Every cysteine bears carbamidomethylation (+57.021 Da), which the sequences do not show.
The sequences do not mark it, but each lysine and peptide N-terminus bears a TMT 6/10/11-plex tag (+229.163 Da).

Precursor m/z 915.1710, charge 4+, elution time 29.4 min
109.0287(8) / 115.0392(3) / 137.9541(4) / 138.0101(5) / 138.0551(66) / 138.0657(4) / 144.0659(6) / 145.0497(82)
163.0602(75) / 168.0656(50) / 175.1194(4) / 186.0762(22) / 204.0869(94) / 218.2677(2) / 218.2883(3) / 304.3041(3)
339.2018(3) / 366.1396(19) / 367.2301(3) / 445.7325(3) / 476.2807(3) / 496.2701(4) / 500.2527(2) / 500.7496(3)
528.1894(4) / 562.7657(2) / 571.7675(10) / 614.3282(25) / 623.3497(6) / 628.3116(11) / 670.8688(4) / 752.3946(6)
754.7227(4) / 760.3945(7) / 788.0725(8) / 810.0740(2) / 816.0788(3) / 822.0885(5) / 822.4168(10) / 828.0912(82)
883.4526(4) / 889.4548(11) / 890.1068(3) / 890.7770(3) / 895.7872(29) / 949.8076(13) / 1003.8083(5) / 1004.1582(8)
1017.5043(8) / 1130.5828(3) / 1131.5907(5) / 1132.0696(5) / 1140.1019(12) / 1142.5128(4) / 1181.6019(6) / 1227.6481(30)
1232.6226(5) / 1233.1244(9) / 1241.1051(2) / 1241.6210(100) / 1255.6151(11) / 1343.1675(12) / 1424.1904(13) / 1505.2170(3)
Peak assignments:
mz,ion
1241.6210,Y1++
204.0869,ox HexNAc
828.0912,Y1+++
138.0551,ox HexNAc fragment
168.0656,ox HexNAc-2H2O
1227.6481,y10
895.7872,Y2+++
614.3282,y10++
186.0762,ox HexNAc-H2O
366.1396,ox HexHexNAc
1424.1904,Y3++
949.8076,Y3+++
1343.1675,Y2++
1140.1019,Y0++
889.4548,y7
1017.5043,y8
760.3945,Y0+++
623.3497,y5
752.3946,y6
144.0659,ox HexNAc fragment
1131.5907,b8-H2O
1003.8083,Y4+++
175.1194,y1
670.8688,y11++
528.1894,ox Hex2HexNAc
883.4526,y15-H2O++
496.2701,b2
500.7496,y8-NH3++
1130.5828,y9
367.2301,b1
1505.2170,Y4++
476.2807,y4
339.2018,PIQ internal
500.2527,y8-H2O++
Proposed sequence: HEN[Glycan:HexNAc2Hex6]NTNLPIQHEFSLTR
Confidence: probable, 90%
Mass error: +3.7 ppm
Source protein: Thy-1 membrane glycoprotein (Thy1, P01830)
Location: 40-56
Protein's organism: Rattus norvegicus
Stretches of unproven order: N3-N6, S14-T16

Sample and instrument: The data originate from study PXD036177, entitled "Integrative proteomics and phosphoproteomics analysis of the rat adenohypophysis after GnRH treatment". The sample was taken from Rattus norvegicus. The sample was digested using trypsin. Fragmentation: HCD; instrument: Q Exactive HF.